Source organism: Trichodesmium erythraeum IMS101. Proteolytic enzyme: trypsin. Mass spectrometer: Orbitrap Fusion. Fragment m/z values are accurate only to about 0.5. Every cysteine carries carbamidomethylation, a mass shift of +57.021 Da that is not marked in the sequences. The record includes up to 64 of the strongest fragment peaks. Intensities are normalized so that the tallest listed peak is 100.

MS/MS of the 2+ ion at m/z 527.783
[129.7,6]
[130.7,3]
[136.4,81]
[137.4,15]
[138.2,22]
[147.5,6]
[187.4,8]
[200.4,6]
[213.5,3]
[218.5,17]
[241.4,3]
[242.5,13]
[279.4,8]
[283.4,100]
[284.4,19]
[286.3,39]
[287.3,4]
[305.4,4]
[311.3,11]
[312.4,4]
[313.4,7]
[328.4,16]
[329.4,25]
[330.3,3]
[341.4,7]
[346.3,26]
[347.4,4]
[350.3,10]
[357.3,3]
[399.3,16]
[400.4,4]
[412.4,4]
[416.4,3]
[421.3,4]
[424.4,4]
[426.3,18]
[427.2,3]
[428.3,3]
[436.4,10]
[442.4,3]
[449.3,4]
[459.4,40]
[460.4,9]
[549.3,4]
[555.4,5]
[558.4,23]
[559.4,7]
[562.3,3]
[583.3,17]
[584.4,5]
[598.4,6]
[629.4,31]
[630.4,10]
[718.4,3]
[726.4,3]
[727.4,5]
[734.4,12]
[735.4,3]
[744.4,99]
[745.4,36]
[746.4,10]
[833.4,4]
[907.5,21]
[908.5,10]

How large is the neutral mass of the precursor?
From (m/z − 1.00728) × 2 we get 1053.551 Da.

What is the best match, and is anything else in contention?
FYDAVLQAK, 99%

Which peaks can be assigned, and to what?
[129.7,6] n/a
[130.7,3] n/a
[136.4,81] imm(Y)
[137.4,15] n/a
[138.2,22] n/a
[147.5,6] n/a
[187.4,8] n/a
[200.4,6] n/a
[213.5,3] n/a
[218.5,17] n/a
[241.4,3] n/a
[242.5,13] n/a
[279.4,8] n/a
[283.4,100] a2
[284.4,19] n/a
[286.3,39] n/a
[287.3,4] n/a
[305.4,4] n/a
[311.3,11] b2
[312.4,4] n/a
[313.4,7] n/a
[328.4,16] y3-H2O
[329.4,25] y3-NH3
[330.3,3] n/a
[341.4,7] n/a
[346.3,26] y3
[347.4,4] n/a
[350.3,10] n/a
[357.3,3] n/a
[399.3,16] n/a
[400.4,4] n/a
[412.4,4] n/a
[416.4,3] n/a
[421.3,4] n/a
[424.4,4] n/a
[426.3,18] b3
[427.2,3] b3 M+1
[428.3,3] n/a
[436.4,10] n/a
[442.4,3] y4-NH3
[449.3,4] n/a
[459.4,40] y4
[460.4,9] y4 M+1
[549.3,4] n/a
[555.4,5] n/a
[558.4,23] y5
[559.4,7] y5 M+1
[562.3,3] n/a
[583.3,17] n/a
[584.4,5] n/a
[598.4,6] n/a
[629.4,31] y6
[630.4,10] y6 M+1
[718.4,3] n/a
[726.4,3] y7-H2O
[727.4,5] y7-NH3
[734.4,12] n/a
[735.4,3] n/a
[744.4,99] y7
[745.4,36] y7 M+1
[746.4,10] n/a
[833.4,4] n/a
[907.5,21] y8
[908.5,10] n/a

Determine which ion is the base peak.
mz=283.4; ion=a2; description=the first 2 residues (FY), charge 1+, minus CO

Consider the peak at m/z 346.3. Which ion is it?
The peak at m/z 346.3 is assigned to y3, which represents the last 3 residues (QAK), charge 1+.

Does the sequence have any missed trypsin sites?
No, none.